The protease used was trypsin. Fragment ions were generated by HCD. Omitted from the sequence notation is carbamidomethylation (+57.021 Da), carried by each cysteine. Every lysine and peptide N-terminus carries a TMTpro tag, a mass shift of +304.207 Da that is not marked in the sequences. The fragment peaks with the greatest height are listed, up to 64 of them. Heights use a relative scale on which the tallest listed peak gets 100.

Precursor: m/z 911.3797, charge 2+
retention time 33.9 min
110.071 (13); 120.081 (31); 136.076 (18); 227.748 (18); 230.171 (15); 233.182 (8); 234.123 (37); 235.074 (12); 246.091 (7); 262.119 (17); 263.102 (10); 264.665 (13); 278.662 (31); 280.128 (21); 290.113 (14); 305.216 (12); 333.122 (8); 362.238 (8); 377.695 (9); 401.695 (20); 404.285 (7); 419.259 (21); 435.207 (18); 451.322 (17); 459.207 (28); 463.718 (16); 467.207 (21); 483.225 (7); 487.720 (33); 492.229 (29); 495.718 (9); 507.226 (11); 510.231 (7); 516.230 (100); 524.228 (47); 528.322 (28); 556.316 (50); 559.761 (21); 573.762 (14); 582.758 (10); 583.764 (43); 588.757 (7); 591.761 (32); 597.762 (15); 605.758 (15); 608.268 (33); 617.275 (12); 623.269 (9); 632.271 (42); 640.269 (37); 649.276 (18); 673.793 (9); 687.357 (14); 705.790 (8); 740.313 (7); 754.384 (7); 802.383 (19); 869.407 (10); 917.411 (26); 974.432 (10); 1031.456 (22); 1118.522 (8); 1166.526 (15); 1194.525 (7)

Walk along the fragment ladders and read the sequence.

With m/z 911.3797 and charge 2+, the precursor has a neutral mass of 1820.745 Da.

Reading from the N-terminal end, the b series starts at a proton (1.007):
b1 362.238: +361.231 = G with the terminal +304.21
b2 419.259: +57.021 = G
b3 556.316: +137.057 = H
b4 687.357: +131.041 = M
b5 802.383: +115.026 = D
b6 917.411: +115.028 = D
b7 974.432: +57.021 = G
b8 1031.456: +57.024 = G
b9 1194.525: +163.069 = Y
The last b ion falls 609.22 short of MH+ minus water, which corresponds to a gap that this step does not resolve

Putting the steps together: GGHMDDGGY<gap 609.22>. This is not a full sequence.

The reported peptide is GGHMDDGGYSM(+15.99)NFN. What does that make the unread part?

- SM(+15.99)NFN: calculated 609.222, observed 609.22
Its calculated mass is 1820.742 Da, and the precursor gives 1820.745.

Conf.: confident, 99%
Fragment ions:
imm. H: 110.071
imm. F: 120.081
imm. Y: 136.076
internal SM(+15.99): 235.074
y2-H2O: 262.119
y2-NH3: 263.102
y2: 280.128
cleaved tag: 305.216
b1: 362.238
b2: 419.259
b7++: 487.720
b8-H2O++: 507.226
b8++: 516.230
a3: 528.322
b3: 556.316
b9-H2O++: 588.757
b9++: 597.762
b10-H2O++: 632.271
b4: 687.357
b11-H2O++: 705.790
b5: 802.383
b6: 917.411
b7: 974.432
b8: 1031.456
a9: 1166.526
b9: 1194.525